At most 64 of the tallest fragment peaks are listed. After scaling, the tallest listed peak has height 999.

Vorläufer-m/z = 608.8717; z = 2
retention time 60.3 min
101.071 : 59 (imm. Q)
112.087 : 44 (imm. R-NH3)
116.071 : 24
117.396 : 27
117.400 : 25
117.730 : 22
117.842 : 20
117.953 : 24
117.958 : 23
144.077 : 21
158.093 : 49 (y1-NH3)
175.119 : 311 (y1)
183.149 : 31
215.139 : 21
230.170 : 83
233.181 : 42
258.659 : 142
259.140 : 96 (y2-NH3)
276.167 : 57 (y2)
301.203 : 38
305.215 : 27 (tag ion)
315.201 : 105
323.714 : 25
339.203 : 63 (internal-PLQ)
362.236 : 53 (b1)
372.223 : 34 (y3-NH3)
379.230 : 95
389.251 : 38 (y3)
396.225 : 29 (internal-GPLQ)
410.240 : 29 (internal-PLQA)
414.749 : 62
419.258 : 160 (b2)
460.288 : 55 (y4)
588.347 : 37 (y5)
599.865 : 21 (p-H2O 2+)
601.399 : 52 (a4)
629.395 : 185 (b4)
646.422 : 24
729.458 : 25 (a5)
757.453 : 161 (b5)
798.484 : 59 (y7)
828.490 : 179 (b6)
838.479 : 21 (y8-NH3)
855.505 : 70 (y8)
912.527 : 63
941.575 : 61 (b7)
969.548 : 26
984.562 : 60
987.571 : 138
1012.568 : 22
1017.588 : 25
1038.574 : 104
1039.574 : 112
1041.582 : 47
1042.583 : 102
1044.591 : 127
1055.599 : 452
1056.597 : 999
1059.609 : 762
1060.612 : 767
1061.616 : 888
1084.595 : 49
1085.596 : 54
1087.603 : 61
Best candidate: (tmtpro)-GGPLQALTR
P(correct): 99%
Could also be: none
Chemical formula: C47[13C]7H94N14[15N]2O15; Theoretical neutral mass: 1215.7260 Da; Share of listed intensity explained: 26%; Backbone bonds with an ion: 7 of 8; Protein: Lamina-associated polypeptide 2, isoforms beta/gamma (TMPO, P42167); Protein positions: 240-248; Organism: Homo sapiens; Stretches of unproven order: P3-L4

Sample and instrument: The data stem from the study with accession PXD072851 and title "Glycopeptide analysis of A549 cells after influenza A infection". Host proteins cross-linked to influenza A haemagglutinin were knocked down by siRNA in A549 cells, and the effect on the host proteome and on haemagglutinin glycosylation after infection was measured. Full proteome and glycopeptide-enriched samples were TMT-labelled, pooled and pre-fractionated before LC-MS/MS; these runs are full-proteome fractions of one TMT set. Sample details: organism: Homo sapiens; influenza A virus; strain: A549; material: cells; fraction: F13. Protein cleavage by trypsin. Frag. method: HCD.